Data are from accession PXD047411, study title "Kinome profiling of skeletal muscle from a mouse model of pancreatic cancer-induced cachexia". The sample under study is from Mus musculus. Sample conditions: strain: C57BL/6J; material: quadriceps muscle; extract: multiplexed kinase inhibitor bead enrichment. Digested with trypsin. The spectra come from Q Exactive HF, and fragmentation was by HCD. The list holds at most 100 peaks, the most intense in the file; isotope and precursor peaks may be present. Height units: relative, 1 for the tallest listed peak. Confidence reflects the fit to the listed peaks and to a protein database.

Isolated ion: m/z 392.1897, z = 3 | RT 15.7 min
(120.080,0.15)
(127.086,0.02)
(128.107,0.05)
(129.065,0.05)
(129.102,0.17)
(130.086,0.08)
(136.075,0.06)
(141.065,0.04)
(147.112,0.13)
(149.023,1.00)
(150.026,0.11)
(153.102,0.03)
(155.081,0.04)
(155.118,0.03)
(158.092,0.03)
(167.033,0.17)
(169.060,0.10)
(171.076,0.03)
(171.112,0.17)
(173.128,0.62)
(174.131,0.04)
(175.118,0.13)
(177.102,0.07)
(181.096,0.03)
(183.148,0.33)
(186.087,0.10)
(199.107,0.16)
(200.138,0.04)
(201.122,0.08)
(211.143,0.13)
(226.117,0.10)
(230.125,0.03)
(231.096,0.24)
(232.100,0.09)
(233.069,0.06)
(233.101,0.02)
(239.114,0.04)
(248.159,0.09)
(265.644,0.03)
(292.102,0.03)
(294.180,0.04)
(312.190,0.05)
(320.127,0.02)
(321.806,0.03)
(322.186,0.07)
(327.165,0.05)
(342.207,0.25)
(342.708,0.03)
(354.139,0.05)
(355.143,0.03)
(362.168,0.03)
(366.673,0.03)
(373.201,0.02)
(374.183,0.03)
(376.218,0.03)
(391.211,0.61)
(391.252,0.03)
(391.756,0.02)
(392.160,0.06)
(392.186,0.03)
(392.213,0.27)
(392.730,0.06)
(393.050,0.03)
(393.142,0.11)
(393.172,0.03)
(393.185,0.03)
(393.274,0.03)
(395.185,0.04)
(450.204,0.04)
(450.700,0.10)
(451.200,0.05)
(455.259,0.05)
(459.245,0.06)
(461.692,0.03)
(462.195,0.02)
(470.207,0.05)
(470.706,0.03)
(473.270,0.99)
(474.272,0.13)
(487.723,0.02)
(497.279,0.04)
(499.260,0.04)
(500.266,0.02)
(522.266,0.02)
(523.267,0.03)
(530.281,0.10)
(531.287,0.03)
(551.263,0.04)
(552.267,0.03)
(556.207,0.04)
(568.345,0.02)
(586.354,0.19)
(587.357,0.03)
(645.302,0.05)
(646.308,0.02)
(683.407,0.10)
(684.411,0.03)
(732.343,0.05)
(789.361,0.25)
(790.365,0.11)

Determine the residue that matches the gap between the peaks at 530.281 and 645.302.
Observed difference: 115.021. Matching residue: aspartate (D). Residue mass: 115.027.

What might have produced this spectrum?
TVGQGSDAHFR [almost certain]

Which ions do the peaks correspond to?
immonium F 120.080, y1-NH3 158.092, a2 173.128, a2 M+1 174.131, y1 175.118, b2 201.122, y3^2+ 230.125, y4^2+ 265.644, y2 322.186, y6^2+ 366.673, y7^2+ 395.185, y8-H2O^2+ 450.204, y8-NH3^2+ 450.700, y8-NH3^2+ M+1 451.200, y3 459.245, y9^2+ 487.723, y4 530.281, y4 M+1 531.287, y5 645.302, y5 M+1 646.308, y6 732.343, y7 789.361, y7 M+1 790.365

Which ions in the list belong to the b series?
b2.

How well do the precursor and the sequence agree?
Computed m/z 392.1915, giving -4.6 ppm error.